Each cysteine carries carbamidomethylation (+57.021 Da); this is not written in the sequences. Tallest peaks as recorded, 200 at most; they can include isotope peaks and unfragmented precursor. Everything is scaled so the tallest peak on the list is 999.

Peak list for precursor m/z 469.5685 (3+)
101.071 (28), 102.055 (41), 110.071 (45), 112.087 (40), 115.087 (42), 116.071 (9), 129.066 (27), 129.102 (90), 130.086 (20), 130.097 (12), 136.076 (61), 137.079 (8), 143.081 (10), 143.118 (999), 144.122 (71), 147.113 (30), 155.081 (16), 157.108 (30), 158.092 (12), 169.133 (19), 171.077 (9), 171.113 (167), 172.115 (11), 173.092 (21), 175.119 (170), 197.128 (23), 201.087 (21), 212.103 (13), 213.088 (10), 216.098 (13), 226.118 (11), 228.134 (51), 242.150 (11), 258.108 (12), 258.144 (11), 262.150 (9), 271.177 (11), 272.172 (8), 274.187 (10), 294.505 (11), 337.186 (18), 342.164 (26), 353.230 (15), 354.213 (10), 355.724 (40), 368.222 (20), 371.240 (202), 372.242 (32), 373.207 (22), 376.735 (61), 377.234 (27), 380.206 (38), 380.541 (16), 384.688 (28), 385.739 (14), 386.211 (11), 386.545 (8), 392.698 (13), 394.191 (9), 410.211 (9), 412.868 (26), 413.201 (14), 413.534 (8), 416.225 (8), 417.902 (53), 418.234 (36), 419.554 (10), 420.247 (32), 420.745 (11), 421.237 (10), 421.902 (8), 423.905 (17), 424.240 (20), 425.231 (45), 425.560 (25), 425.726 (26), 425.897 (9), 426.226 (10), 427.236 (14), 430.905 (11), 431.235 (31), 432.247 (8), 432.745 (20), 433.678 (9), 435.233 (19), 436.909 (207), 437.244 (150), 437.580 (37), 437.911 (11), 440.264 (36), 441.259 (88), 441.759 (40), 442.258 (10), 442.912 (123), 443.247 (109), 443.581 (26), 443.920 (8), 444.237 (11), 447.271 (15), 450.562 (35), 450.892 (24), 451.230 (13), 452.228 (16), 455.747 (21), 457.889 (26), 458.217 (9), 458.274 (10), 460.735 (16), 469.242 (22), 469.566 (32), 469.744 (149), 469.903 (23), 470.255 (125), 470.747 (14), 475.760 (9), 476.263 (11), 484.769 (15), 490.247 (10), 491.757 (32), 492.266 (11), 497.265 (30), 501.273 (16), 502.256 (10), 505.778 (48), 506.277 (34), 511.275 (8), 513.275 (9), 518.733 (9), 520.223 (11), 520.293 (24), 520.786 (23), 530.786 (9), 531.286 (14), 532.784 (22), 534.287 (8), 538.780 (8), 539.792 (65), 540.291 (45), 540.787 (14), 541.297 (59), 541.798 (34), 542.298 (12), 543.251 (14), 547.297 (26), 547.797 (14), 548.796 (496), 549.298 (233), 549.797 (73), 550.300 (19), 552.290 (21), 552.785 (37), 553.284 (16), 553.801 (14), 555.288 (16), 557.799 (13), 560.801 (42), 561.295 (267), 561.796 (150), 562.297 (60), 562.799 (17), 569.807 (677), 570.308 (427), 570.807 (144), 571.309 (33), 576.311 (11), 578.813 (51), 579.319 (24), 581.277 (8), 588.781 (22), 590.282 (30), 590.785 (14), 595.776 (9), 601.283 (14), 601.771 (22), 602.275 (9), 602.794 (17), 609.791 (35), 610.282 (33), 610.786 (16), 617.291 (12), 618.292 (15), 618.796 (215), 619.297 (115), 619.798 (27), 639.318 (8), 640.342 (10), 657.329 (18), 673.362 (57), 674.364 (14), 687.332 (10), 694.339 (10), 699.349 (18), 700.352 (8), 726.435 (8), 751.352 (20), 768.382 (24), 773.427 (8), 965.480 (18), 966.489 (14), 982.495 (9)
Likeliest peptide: GLGAEERRS[Phospho]PVR
Estimated confidence: high, 98%
Chemical formula: C54H96N21O21P
Calculated monoisotopic mass: 1405.6827 Da
Precursor error: +0.7 ppm
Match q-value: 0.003
Species: Homo sapiens
Neutral mass: 1405.684 Da
Order not shown by the fragments: A4-E5
Fragment ions: 101.071 GA-CO internal, 102.055 E immonium, 112.087 R-NH3 immonium, 129.066 GA internal, 143.118 a2+, 144.122 a2+ M+1, 157.108 y1-H2O+, 158.092 y1-NH3+, 169.133 PV-CO internal, 171.113 b2+, 172.115 b2+ M+1, 173.092 AE-CO internal, 175.119 y1+, 197.128 PV internal, 201.087 AE internal, 228.134 b3+, 242.150 LGA internal, 258.108 GAE internal, 274.187 y2+, 353.230 y3-H2O+, 354.213 y3-NH3+, 371.240 y3+, 372.242 y3+ M+1, 376.735 y6-H3PO4++, 377.234 y6-H3PO4++ M+1, 412.868 y10+++, 413.201 y10+++ M+1, 413.534 y10+++ M+2, 425.726 y6++, 426.226 y6++ M+1, 435.233 b8++, 436.909 p-H3PO4+++, 437.244 p-H3PO4+++ M+1, 437.580 p-H3PO4+++ M+2, 437.911 p-H3PO4+++ M+3, 440.264 y4-H3PO4+, 441.259 y7-H3PO4++, 441.759 y7-H3PO4++ M+1, 442.258 y7-H3PO4++ M+2, 450.562 y11+++, 450.892 y11+++ M+1, 451.230 y11+++ M+2, 469.566 p+++, 469.903 p+++ M+1, 490.247 y7++, 505.778 y8-H3PO4++, 506.277 y8-H3PO4++ M+1, 518.733 b9++, 520.223 y4-H2O+, 541.297 y9-H3PO4++, 541.798 y9-H3PO4++ M+1, 542.298 y9-H3PO4++ M+2, 569.807 y10-H3PO4++, 570.308 y10-H3PO4++ M+1, 570.807 y10-H3PO4++ M+2, 571.309 y10-H3PO4++ M+3, 581.277 y9-H2O++, 590.282 y9++, 590.785 y9++ M+1, 609.791 y10-H2O++, 610.282 y10-NH3++, 610.786 y10-NH3++ M+1, 618.796 y10++, 619.297 y10++ M+1, 619.798 y10++ M+2, 694.339 y5+

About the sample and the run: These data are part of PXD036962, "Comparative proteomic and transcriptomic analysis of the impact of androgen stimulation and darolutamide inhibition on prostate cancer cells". Sample: Homo sapiens. Sample details: strain: VCaP; material: prostate cancer cell line. Protease for the digest: trypsin. MS/MS on Q Exactive Plus, fragmentation by HCD.